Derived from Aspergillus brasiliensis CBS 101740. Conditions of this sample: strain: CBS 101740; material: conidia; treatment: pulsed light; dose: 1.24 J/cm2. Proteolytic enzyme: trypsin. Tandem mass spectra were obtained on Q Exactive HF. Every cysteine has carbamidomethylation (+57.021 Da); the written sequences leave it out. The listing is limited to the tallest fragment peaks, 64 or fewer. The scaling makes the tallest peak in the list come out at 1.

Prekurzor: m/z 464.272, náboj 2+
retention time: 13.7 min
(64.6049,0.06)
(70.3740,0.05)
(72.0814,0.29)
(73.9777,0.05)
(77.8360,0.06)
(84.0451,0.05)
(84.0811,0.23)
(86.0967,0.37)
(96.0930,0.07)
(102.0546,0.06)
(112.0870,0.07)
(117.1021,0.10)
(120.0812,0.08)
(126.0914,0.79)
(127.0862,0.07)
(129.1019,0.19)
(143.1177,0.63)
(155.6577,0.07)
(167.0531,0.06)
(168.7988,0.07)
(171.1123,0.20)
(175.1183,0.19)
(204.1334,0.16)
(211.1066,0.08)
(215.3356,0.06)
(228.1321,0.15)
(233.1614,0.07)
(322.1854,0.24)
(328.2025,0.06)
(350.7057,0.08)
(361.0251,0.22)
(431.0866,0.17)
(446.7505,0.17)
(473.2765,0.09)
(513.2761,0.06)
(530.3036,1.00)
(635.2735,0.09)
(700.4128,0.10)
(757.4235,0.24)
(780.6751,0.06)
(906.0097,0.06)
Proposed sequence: AVGAGVGVAAR (high)
Chemical formula: C39H70N14O12
Theoretical neutral mass: 926.5298 Da
Explained intensity: 29%
Backbone bonds with an ion: 4 of 10
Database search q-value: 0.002
Protein: Uncharacterized protein (ASPBRDRAFT_141331, A0A1L9V159)
Annotated peaks: 72.0814 -> V immonium; 112.0870 -> R-NH3 immonium; 143.1177 -> a_2+; 171.1123 -> b_2+; 175.1183 -> y_1+; 228.1321 -> b_3+; 350.7057 -> y_8++; 473.2765 -> y_5+; 700.4128 -> y_8+; 757.4235 -> y_9+